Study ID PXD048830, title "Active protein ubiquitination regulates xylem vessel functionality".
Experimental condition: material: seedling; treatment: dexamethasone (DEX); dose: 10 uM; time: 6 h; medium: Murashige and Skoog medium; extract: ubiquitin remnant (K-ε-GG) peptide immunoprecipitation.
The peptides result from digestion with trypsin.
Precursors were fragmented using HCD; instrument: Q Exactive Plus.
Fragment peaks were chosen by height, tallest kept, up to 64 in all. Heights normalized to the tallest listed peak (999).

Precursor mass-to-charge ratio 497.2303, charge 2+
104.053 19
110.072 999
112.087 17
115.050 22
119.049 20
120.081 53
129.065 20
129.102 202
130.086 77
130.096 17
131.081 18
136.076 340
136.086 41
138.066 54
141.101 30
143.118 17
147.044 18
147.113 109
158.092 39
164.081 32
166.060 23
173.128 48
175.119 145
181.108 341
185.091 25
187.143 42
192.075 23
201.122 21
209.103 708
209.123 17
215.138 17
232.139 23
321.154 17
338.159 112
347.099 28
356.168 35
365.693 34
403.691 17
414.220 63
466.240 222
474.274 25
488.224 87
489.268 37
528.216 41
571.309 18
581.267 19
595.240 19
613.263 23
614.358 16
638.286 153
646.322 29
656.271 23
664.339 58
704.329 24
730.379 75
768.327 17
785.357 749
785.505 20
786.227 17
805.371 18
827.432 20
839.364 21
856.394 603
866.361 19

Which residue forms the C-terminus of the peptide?
The residue is arginine (R).

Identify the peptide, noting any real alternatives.
HAFGDQYR
Reliability: 99%
Alternatives: -

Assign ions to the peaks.
imm(H) at 110.072; imm(R-NH3) at 112.087; imm(F) at 120.081; imm(Y) at 136.076; y1-NH3 at 158.092; y1 at 175.119; a2 at 181.108; b2 at 209.103; y2-NH3 at 321.154; b3-H2O at 338.159; b3 at 356.168; y3 at 466.240; parent-H2O++ at 488.224; b5 at 528.216; y4 at 581.267; y5 at 638.286; b6 at 656.271; y6-NH3 at 768.327; y6 at 785.357; y7-NH3 at 839.364; y7 at 856.394

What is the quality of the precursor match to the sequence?
Calculated m/z 497.2305 implies an error of -0.4 ppm.

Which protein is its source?
Cytosolic isocitrate dehydrogenase [NADP] (CICDH, Q9SRZ6), residues 135 to 142; number of other genes with the same peptide: 8.